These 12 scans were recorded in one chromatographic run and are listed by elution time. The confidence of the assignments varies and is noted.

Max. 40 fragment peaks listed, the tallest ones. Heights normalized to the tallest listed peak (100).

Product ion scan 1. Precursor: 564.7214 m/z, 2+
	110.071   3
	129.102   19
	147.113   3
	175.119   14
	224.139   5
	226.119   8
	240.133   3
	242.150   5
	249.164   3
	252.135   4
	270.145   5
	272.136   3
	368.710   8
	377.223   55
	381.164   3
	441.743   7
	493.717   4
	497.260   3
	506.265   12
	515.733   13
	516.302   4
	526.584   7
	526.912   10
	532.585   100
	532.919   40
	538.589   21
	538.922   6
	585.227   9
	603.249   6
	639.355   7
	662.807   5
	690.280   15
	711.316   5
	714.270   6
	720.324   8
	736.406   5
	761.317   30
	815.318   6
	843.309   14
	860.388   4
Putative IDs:
1. S[Phospho]TVASC[Carbamidomethyl]MHR	fair
2. ST[Phospho]VASC[Carbamidomethyl]MHR	speculative
Precursor neutral mass: 1127.428 Da
Labelled peaks, taking the likeliest candidate:
175.119,y(1)
603.249,y(4)
690.280,y(5)
761.317,y(6)
381.164,y(6)^2
860.388,y(7)
270.145,b(3)-H3PO4
515.733,parent-H3PO4^2
110.071,imm H

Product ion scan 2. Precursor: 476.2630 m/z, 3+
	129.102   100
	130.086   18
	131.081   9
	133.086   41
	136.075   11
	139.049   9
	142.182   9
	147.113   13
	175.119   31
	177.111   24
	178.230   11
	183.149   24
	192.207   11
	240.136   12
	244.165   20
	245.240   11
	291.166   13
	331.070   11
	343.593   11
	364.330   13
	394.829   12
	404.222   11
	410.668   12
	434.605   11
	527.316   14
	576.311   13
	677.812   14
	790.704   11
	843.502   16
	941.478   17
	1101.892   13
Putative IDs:
1. KFPISTTKIS[Phospho]PK	tentative
2. KFPISTT[Phospho]KISPK	speculative
3. KFPIST[Phospho]TKISPK	speculative
4. KFPIS[Phospho]TTKISPK	speculative
Precursor neutral mass: 1425.767 Da
Labelled peaks, taking the likeliest candidate:
147.113,y(1)
244.165,y(2)
941.478,y(8)
576.311,y(10)^2
129.102,y(1)-H2O
130.086,y(1)-NH3
843.502,y(8)-H3PO4
527.316,y(10)-H3PO4^2

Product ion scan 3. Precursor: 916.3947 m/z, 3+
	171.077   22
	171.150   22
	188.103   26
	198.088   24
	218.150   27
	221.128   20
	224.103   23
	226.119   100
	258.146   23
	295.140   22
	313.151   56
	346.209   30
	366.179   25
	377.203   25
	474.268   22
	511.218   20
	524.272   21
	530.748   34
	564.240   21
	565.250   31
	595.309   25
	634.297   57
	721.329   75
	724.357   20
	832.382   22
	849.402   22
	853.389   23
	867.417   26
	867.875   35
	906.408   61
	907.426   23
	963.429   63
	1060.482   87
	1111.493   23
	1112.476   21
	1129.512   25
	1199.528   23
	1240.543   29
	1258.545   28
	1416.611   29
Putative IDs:
1. QSPQSASLTFGEGTES[Phospho]PGGQSC[Carbamidomethyl]QQAK	good
Chemical formula: C108H172N33O47PS | Precursor neutral mass: 2746.162 Da
Labelled peaks:
218.150,y(2)
346.209,y(3)
474.268,y(4)
634.297,y(5)
721.329,y(6)
906.408,y(8)
963.429,y(9)
1060.482,y(10)
530.748,y(10)^2
313.151,b(3)
1129.512,y(11)-H3PO4
1258.545,y(12)-H3PO4
1416.611,y(14)-H3PO4
198.088,b(2)-H2O
295.140,b(3)-H2O
511.218,b(5)-NH3
188.103,a(2)
226.119,internal PQ

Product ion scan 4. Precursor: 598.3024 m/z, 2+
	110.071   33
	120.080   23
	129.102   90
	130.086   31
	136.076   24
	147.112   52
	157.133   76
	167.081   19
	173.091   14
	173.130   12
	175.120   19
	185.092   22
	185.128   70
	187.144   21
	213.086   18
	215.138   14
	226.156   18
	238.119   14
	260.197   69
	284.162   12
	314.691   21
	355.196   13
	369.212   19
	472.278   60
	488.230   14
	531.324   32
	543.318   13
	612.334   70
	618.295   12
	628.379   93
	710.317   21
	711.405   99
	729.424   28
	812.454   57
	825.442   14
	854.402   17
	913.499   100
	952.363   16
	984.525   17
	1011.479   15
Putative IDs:
1. LATTVS[Phospho]APDLK	firm
Chemical formula: C49H87N12O20P | Precursor neutral mass: 1194.590 Da
Labelled peaks:
147.112,y(1)
260.197,y(2)
472.278,y(4)
543.318,y(5)
710.317,y(6)
1011.479,y(9)
185.128,b(2)
129.102,y(1)-H2O
130.086,y(1)-NH3
612.334,y(6)-H3PO4
711.405,y(7)-H3PO4
812.454,y(8)-H3PO4
913.499,y(9)-H3PO4
984.525,y(10)-H3PO4
369.212,b(4)-H2O
157.133,a(2)
173.091,internal AT
185.092,internal PD-CO
213.086,internal PD

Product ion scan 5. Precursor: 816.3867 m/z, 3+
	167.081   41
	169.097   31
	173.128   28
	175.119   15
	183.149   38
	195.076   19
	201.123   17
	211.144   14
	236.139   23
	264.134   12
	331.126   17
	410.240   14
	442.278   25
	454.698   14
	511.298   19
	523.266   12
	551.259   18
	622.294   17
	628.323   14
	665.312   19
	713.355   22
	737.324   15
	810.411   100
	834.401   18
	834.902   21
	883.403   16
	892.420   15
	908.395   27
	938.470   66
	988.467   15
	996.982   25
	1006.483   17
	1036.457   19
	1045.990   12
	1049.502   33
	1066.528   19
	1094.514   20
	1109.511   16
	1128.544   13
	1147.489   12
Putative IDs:
1. LGDQHADKAFSIQGAPSDS[Phospho]GPLR	good
Chemical formula: C101H160N31O38P | Precursor neutral mass: 2446.138 Da
Labelled peaks:
175.119,y(1)
442.278,y(4)
908.395,y(8)
454.698,y(8)^2
1036.457,y(10)
551.259,b(5)
622.294,b(6)
737.324,b(7)
511.298,y(5)-H3PO4
713.355,y(7)-H3PO4
810.411,y(8)-H3PO4
938.470,y(10)-H3PO4
1066.528,y(11)-H3PO4
1147.489,y(11)-NH3
523.266,a(5)
169.097,internal AP
173.128,internal SI-CO
183.149,internal PL-CO
201.123,internal SI
211.144,internal PL

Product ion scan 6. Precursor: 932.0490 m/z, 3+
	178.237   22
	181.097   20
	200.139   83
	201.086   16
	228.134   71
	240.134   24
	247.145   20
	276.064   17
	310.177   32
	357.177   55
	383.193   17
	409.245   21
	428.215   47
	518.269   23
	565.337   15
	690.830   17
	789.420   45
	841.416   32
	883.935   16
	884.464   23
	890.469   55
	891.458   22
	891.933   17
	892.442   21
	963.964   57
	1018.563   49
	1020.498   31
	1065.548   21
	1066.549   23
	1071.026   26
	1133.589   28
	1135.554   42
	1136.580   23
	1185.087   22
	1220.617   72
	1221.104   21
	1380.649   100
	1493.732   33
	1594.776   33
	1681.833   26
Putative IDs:
1. GAYC[Carbamidomethyl]DLS[Phospho]S[Phospho]EEEEKAGNESLGVVYK	speculative
2. GAY[Phospho]C[Carbamidomethyl]DLS[Phospho]SEEEEKAGNESLGVVYK	speculative
3. GAY[Phospho]C[Carbamidomethyl]DLSS[Phospho]EEEEKAGNESLGVVYK	speculative
Precursor neutral mass: 2793.125 Da
Labelled peaks, taking the likeliest candidate:
310.177,y(2)
409.245,y(3)
565.337,y(5)
1065.548,y(10)
1066.549,y(10) M+1
Likely also present: NLEAVETLGSTSTIC[Carbamidomethyl]SDKTGTLTQNR (3+), giving b(2) 228.134, b(3) 357.177, b(4) 428.215, y(4) 518.269, y(7) 789.420, y(8) 890.469, y(9) 1018.563, y(10) 1133.589, y(11) 1220.617, y(12) 1380.649, y(13) 1493.732

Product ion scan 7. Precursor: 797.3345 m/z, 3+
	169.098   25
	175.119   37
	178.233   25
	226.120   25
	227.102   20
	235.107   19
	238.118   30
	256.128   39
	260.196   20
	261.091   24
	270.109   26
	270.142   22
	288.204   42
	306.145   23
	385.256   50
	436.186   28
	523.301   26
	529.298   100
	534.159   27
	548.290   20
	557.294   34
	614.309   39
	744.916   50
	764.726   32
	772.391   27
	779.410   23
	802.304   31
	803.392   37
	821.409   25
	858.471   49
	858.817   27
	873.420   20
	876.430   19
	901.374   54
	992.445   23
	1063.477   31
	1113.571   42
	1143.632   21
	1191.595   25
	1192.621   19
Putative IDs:
1. S[Phospho]DDGLSAASS[Phospho]PEPGTSELPGDLK	speculative
2. SDDGLS[Phospho]AASS[Phospho]PEPGTSELPGDLK	speculative
3. SDDGLSAAS[Phospho]S[Phospho]PEPGTSELPGDLK	speculative
4. S[Phospho]DDGLSAAS[Phospho]SPEPGTSELPGDLK	speculative
Precursor neutral mass: 2388.982 Da
Labelled peaks, taking the likeliest candidate:
260.196,y(2)
529.298,y(5)
858.471,y(8)
1113.571,y(11)
557.294,y(11)^2
548.290,y(11)-H2O^2
238.118,internal PGT-H2O
256.128,internal PGT
270.109,internal PGD

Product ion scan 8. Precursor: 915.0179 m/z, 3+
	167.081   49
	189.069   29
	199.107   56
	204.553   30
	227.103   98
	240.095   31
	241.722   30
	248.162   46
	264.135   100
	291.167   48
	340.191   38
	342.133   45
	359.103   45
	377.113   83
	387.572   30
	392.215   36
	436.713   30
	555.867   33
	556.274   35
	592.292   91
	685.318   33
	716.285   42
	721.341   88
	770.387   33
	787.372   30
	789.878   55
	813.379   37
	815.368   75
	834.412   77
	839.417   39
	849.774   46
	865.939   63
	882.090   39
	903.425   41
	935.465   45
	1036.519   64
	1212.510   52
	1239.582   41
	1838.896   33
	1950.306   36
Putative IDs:
1. C[Carbamidomethyl]TDPELVS[Phospho]PDS[Phospho]GC[Carbamidomethyl]ETTLEEATGSK	good
Chemical formula: C103H169N27O52P2S2 | Precursor neutral mass: 2742.032 Da
Labelled peaks:
291.167,y(3)
392.215,y(4)
592.292,y(6)
721.341,y(7)
834.412,y(8)
935.465,y(9)
1036.519,y(10)
377.113,b(3)
716.285,b(6)
815.368,b(7)
359.103,b(3)-H2O

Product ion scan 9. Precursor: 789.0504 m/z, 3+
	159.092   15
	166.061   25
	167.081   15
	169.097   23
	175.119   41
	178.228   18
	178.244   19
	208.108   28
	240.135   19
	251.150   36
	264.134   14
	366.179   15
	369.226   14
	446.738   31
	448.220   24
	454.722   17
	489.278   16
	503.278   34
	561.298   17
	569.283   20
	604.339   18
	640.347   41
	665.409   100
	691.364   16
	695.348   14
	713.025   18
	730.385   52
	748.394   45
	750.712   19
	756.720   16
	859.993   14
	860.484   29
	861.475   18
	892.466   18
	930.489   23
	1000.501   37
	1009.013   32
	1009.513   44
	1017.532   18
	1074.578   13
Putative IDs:
1. IHDLREQLMNSS[Phospho]LGSGTASLR	fair
2. IHDLREQLMNS[Phospho]SLGSGTASLR	speculative
Precursor neutral mass: 2364.129 Da
Labelled peaks, taking the likeliest candidate:
175.119,y(1)
604.339,y(6)
691.364,y(7)
748.394,y(8)
861.475,y(9)
1000.501,y(18)^2
251.150,b(2)
366.179,b(3)
240.135,b(4)^2
892.466,b(7)
446.738,b(7)^2
503.278,b(8)^2
730.385,y(8)-H2O
930.489,y(10)-H3PO4
1017.532,y(11)-H3PO4
1009.013,y(19)-H3PO4^2
1009.513,y(19)-H3PO4^2 M+1

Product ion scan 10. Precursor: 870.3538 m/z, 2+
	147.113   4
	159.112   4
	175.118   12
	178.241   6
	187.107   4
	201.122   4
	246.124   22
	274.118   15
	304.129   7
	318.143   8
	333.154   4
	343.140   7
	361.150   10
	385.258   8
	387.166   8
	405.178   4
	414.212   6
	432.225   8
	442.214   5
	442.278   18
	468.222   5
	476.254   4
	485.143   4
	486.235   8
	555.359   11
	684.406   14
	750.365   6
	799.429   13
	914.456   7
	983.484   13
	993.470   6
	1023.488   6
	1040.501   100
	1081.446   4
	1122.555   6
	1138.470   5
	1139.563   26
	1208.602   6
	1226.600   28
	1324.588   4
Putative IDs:
1. TS[Phospho]FSVGS[Phospho]DDELGPIR	tentative
2. T[Phospho]SFSVGS[Phospho]DDELGPIR	tentative
Precursor neutral mass: 1738.693 Da
Labelled peaks, taking the likeliest candidate:
175.118,y(1)
385.258,y(3)
442.278,y(4)
555.359,y(5)
684.406,y(6)
799.429,y(7)
914.456,y(8)
1081.446,y(9)
1138.470,y(10)
1324.588,y(12)
983.484,y(9)-H3PO4
1040.501,y(10)-H3PO4
1139.563,y(11)-H3PO4
1226.600,y(12)-H3PO4
318.143,b(3)-H3PO4
405.178,b(4)-H3PO4
485.143,b(4)-H2O
159.112,internal SV-CO
187.107,internal SV

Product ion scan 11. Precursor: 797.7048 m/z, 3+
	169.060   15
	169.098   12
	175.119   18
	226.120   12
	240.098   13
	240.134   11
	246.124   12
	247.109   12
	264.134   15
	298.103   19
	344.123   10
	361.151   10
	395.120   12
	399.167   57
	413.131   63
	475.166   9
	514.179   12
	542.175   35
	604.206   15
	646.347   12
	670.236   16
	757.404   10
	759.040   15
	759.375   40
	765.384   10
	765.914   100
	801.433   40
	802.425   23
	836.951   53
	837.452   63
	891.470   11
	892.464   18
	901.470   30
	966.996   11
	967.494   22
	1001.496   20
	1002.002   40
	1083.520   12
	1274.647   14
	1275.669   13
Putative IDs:
1. QYS[Phospho]MEAAPAAPFRPSQGFLSR	fair
2. QY[Phospho]SMEAAPAAPFRPSQGFLSR	speculative
Precursor neutral mass: 2390.093 Da
Labelled peaks, taking the likeliest candidate:
175.119,y(1)
891.470,y(8)
646.347,y(11)^2
765.914,y(14)^2
801.433,y(15)^2
836.951,y(16)^2
901.470,y(17)^2
966.996,y(18)^2
757.404,y(14)-NH3^2
892.464,y(17)-H2O^2
1001.496,y(19)-H3PO4^2
361.151,b(3)-H3PO4
264.134,a(2)
240.134,internal AAP
837.452,y(16)^2 M+1
967.494,y(18)^2 M+1
1002.002,y(19)-H3PO4^2 M+1

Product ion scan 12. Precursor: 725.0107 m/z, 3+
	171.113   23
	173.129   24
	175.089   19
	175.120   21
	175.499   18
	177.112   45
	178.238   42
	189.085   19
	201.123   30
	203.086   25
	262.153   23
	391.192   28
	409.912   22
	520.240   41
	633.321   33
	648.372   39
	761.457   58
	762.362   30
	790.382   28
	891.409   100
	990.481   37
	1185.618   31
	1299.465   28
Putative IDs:
1. AMSIAS[Phospho]ILTNTVEELEESR	tentative
2. AMS[Phospho]IASILTNTVEELEESR	speculative
3. AMSIASILT[Phospho]NTVEELEESR	speculative
Precursor neutral mass: 2172.010 Da
Labelled peaks, taking the likeliest candidate:
175.120,y(1)
262.153,y(2)
391.192,y(3)
520.240,y(4)
633.321,y(5)
762.362,y(6)
891.409,y(7)
990.481,y(8)
203.086,b(2)
175.089,a(2)
173.129,internal SI-CO
201.123,internal SI

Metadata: In terms of species, the sample is from Mus musculus. Mice were injected in the cortex or striatum with mouse alpha-synuclein preformed fibrils (PFFs) or monomeric alpha-synuclein as control to model early synucleinopathy. Phosphoproteomics of sensorimotor cortex homogenates 3 months post-injection compares PFF- versus monomer-injected animals for each injection site. Sample conditions: strain: C57; material: sensorimotor cortex homogenate; treatment: monomeric alpha-synuclein (control); time: 3 months post-injection; extract: phosphopeptide enrichment (PolyMAC). Proteolysis was carried out with trypsin. Recorded with HCD fragmentation (instrument: Orbitrap Fusion Lumos).